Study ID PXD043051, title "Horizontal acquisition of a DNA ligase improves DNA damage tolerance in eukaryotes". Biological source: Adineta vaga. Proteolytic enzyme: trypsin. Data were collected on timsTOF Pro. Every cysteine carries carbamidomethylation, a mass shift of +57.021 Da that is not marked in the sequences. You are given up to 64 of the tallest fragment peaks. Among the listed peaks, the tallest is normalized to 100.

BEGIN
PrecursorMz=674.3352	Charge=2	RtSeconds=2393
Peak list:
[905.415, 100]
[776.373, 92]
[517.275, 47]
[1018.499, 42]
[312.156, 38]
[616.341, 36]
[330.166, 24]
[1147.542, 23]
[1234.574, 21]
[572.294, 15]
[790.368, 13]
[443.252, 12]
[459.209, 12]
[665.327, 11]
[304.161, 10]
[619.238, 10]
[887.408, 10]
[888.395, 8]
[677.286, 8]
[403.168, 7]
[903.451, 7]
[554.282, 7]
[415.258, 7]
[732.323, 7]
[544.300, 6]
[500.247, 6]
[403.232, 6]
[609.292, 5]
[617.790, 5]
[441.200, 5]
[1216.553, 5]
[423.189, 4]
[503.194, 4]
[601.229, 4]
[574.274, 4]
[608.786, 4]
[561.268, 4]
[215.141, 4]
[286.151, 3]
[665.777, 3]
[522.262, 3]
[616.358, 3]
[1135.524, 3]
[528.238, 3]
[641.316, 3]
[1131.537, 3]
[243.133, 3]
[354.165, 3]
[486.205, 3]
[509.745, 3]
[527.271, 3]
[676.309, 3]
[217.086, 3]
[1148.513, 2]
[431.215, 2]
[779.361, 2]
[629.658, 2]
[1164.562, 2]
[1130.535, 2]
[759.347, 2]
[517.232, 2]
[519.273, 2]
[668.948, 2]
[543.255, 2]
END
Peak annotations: 304.161 is y2+ +ER, 403.232 is y3+ +V, 517.275 is y4+ +N, 616.341 is y5+ +V, 776.373 is y6+ +C, 905.415 is y7+ +E, 1018.499 is y8+ +L, 1147.542 is y9+ +E, 574.274 is y9++, 1234.574 is y10+ +S, 617.790 is y10++, 330.166 is b3+ +LSE, 443.252 is b4+ +L, 572.294 is b5+ +E, 732.323 is b6+ +C, 286.151 is y2-H2O+, 500.247 is y4-NH3+, 759.347 is y6-NH3+, 887.408 is y7-H2O+, 888.395 is y7-NH3+, 1216.553 is y10-H2O+, 608.786 is y10-H2O++, 312.156 is b3-H2O+, 554.282 is b5-H2O+, 415.258 is a4+, 544.300 is a5+, 665.327 is p-H2O++, 243.133 is internal EL, 403.168 is internal LEC, 459.209 is internal SELE, 503.194 is internal ECVN, 609.292 is y10-H2O++ iso1
Proposed peptides: {"LSELECVNVER": "99%"}
Matched intensity: 83%
Bond coverage: 9 of 10
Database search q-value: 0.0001